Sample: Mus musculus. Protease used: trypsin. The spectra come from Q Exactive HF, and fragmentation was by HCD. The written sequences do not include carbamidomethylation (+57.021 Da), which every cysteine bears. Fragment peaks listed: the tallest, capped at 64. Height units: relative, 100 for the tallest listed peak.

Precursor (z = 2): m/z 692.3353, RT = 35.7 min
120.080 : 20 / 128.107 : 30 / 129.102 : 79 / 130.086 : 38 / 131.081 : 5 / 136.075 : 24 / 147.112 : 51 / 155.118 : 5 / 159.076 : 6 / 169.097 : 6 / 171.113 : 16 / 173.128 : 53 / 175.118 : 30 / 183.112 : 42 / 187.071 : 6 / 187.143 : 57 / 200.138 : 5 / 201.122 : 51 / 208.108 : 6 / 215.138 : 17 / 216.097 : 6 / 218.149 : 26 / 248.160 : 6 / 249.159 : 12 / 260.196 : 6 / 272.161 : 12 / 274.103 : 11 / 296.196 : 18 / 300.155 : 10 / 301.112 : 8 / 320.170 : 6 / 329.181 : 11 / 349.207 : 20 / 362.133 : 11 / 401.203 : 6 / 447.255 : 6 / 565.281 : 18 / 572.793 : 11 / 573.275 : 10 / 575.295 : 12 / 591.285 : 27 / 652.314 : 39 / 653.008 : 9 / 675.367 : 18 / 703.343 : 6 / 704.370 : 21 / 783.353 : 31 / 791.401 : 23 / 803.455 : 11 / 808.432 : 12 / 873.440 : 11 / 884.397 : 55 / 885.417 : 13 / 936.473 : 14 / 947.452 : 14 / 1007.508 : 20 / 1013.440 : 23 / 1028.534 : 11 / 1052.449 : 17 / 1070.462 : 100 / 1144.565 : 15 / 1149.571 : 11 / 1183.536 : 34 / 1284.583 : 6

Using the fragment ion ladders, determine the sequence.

The 2+ precursor ion, m/z 692.3353, has neutral mass 1382.656 Da.

Starting from water plus a proton (19.018), the y series reads from the C-terminus:
y1 147.112: +128.094 = K
y2 248.160: +101.048 = T
y3 349.207: +101.047 = T
y5 565.281: +216.074 = a mass that would fit D + T, or E + S
y6 652.314: +87.033 = S
y7 783.353: +131.039 = M
y8 884.397: +101.044 = T
y9 1013.440: +129.043 = E
y10 1070.462: +57.022 = G
y11 1183.536: +113.074 = L/I
y12 1284.583: +101.047 = T
Interval from the last y ion to the full peptide (MH+): 99.08 = V

These steps get as far as VTLGETMS[gap 216.074]TTK, leaving the gaps open. Read L as L or I.

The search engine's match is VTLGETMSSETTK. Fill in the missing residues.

Gap 216.074 -> SE (216.075)
Total: 1382.660 Da calculated, 1382.656 Da from the precursor.

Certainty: 99%
Labelled peaks:
mz,ion
1070.462,y10+
129.102,y1-H2O+
187.143,int. TL-CO
884.397,y8+
173.128,a2+
147.112,y1+
201.122,b2+
183.112,b2-H2O+
652.314,y6+
130.086,y1-NH3+
1183.536,y11+
783.353,y7+
1013.440,y9+
349.207,y3+
565.281,y5+
296.196,b3-H2O+
1052.449,y10-H2O+
215.138,int. TL
171.113,int. LG
272.161,int. TLG
300.155,int. LGE
187.071,int. GE
401.203,int. TLGE
248.160,y2+
159.076,int. GE-CO
1284.583,y12+